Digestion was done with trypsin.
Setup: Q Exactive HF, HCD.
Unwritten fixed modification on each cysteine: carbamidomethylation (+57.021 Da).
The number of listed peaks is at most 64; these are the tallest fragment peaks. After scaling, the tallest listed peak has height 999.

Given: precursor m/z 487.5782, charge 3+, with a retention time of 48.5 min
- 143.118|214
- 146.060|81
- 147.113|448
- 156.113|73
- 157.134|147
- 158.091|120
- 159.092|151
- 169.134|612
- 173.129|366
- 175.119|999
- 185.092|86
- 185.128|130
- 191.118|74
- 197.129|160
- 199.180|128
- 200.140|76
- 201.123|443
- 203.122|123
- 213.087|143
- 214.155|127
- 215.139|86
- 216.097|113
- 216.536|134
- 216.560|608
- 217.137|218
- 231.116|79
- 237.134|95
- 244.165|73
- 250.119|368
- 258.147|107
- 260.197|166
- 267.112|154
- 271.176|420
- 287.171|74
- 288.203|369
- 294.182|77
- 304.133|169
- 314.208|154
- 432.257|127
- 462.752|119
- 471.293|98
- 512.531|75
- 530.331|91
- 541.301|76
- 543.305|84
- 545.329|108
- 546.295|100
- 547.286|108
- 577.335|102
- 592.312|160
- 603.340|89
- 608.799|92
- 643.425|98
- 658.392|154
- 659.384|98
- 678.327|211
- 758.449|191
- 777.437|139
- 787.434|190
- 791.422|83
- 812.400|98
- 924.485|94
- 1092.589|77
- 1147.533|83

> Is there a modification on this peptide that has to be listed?
Nope.

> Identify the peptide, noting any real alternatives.
LMYEHELEQLR (high)

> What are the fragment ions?
175.119 = y1; 288.203 = y2; 658.392 = y5; 787.434 = y6; 924.485 = y7; 462.752 = y7²⁺; 608.799 = y9²⁺; 158.091 = y1-NH3; 271.176 = y2-NH3; 217.137 = a2

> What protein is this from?
Kinesin family member 13B (KIF13B, A0A3Q1NM85), residues 768 to 778.